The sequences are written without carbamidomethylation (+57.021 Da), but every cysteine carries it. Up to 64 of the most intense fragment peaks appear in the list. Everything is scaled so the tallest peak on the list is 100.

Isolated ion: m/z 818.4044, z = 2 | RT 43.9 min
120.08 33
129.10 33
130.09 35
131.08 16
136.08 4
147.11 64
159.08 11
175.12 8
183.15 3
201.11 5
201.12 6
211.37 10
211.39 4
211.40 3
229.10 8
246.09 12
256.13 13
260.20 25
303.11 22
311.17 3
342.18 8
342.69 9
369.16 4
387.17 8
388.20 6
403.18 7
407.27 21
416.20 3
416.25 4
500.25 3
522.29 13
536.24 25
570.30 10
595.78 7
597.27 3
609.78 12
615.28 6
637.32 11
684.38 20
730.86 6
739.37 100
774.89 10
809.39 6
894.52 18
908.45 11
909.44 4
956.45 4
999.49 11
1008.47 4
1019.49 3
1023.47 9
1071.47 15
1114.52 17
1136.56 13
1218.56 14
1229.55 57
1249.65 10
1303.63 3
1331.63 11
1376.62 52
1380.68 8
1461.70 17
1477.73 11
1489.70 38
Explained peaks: 147.11 -> y1; 260.20 -> y2; 407.27 -> y3; 522.29 -> y4; 637.32 -> y5; 908.45 -> y7; 1023.47 -> y8; 1136.56 -> y9; 1249.65 -> y10; 1380.68 -> y11; 1477.73 -> y12; 739.37 -> y12^2; 774.89 -> y13^2; 159.08 -> b2; 256.13 -> b3; 387.17 -> b4; 500.25 -> b5; 999.49 -> b9; 1114.52 -> b10; 1229.55 -> b11; 615.28 -> b11^2; 1376.62 -> b12; 1489.70 -> b13; 129.10 -> y1-H2O; 130.09 -> y1-NH3; 730.86 -> y12-NH3^2; 369.16 -> b4-H2O; 131.08 -> a2; 1461.70 -> a13; 809.39 -> parent-H2O^2; 201.11 -> internal PM-CO; 229.10 -> internal PM; 342.18 -> internal PML; 570.30 -> internal PMLLD; 120.08 -> imm. F
Assignment: SAPMLLDRDDDFIK, 0.99
Modified residues: none | Chemical formula: C71H114N18O24S | Calculated mass: 1634.7974 Da | Error: -1.9 ppm | Matched intensity: 74% | Backbone bonds with an ion: 12 of 13 | From protein: Ribonuclease E (rne, P72656) | Position in protein: 193-206 | Residues whose order the peaks leave open: R8-D9

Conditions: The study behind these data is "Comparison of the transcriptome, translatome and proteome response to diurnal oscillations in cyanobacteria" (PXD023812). Biological source: Synechocystis sp. PCC 6803 substr. GT-I. Recorded for this sample: strain: PCC 6803 substrain GT-I; material: cells; medium: BG-11; setting: turbidostat photobioreactor, artificial day-night light regime, 7% CO2. The protease used was trypsin. The instrument in this experiment was Q Exactive HF; ions were fragmented by HCD.